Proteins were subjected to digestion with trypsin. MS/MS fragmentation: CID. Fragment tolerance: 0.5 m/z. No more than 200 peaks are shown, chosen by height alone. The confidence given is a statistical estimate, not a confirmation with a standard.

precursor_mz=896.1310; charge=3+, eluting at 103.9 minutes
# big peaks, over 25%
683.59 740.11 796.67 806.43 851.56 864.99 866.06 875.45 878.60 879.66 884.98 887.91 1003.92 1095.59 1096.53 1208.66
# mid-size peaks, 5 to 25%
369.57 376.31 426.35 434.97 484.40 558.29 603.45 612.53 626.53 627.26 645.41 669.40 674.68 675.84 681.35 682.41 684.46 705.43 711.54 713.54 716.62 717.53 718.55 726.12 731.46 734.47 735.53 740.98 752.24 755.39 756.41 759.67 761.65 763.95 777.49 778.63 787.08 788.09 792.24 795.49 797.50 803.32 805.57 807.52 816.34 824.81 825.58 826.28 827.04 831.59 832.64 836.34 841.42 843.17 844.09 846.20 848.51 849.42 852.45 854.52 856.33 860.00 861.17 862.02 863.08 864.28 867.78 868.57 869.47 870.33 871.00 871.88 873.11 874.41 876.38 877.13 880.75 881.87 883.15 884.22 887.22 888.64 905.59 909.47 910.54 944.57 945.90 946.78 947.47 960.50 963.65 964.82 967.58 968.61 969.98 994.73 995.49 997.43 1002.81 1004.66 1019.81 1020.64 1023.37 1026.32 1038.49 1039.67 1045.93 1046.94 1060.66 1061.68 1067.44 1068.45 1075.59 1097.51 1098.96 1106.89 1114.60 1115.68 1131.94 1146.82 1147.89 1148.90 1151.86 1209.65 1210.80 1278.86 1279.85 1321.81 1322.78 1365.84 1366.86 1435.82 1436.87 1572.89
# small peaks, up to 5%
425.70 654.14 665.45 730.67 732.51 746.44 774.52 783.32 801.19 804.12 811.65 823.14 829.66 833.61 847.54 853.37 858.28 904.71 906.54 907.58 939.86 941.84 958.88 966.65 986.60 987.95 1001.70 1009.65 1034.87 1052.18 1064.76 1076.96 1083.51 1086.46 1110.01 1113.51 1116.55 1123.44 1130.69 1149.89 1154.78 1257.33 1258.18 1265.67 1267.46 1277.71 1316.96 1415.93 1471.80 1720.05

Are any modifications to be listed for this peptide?
Yes, this peptide has a TMT 6/10/11-plex tag on the N-terminus.

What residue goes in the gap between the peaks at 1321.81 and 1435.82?
Gap 114.01: asparagine (N), residue mass 114.04.

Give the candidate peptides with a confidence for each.
[+229.1629]-ESHATLVFHNLLGEIDQQYSR (0.99)

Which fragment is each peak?
740.11: b11(2+)
683.59: b10(2+)
796.67: b12(2+)
1095.59: y9
1003.92: b16(2+)
1096.53: y9 isotope
1208.66: y10
967.58: b7
1209.65: y10 isotope
681.35: y5
1114.60: b8
787.08: y13(2+)
1365.84: b10
1131.94: b18(2+)
1115.68: b8 isotope
1321.81: y11
1366.86: b10 isotope
968.61: b7 isotope
994.73: b16-H2O(2+)
1322.78: y11 isotope
755.39: b5
909.47: y7
434.97: b6(2+)
1038.49: y8
1435.82: y12
1572.89: y13
756.41: b5 isotope
1720.05: y14

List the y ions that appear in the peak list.
y5, y7, y8, y9, y10, y11, y12, y13 and y14.

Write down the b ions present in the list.
b5, b6, b7, b8, b10, b11, b12, b16 and b18.

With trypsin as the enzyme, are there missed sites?
Missed sites: 0.